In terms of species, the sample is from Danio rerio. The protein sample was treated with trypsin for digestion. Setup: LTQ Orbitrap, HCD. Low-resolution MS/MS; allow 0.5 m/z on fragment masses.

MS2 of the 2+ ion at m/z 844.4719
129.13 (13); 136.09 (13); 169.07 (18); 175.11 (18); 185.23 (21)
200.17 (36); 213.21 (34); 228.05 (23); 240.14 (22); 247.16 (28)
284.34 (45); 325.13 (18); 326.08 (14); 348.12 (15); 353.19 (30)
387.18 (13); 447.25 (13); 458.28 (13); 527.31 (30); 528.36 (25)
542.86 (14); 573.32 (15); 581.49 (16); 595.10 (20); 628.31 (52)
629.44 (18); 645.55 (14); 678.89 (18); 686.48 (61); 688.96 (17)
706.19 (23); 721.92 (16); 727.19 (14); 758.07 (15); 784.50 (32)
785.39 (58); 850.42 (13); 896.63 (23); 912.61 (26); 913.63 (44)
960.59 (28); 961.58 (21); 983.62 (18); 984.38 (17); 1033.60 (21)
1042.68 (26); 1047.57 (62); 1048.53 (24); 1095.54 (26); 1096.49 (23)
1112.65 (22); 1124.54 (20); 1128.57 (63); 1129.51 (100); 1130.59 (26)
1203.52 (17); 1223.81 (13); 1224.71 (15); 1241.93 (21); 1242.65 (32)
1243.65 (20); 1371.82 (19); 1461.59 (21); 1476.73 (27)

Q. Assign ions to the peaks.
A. y1 +R at 175.11, y5 at 527.31, y6 +T at 628.31, y8 +GV at 784.50, y9 +Q at 912.61, y11 +SE at 1128.57, b2 +VL at 213.21, b3 +A at 284.34, b4 +Y at 447.25, y12-NH3 at 1224.71, b10-H2O at 1042.68, a2 at 185.23, immonium Y at 136.09

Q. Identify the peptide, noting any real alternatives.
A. {"VLAYLSEQGVTPAAIR": "almost certain"}

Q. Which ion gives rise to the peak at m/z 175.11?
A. Peak at m/z 175.11, assigned y1: the last residue (R), charge 1+.

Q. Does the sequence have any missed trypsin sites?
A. There are none.

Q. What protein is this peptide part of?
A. Probable phosphatase phospho1 (phospho1, Q6DBV4), residues 84 to 99.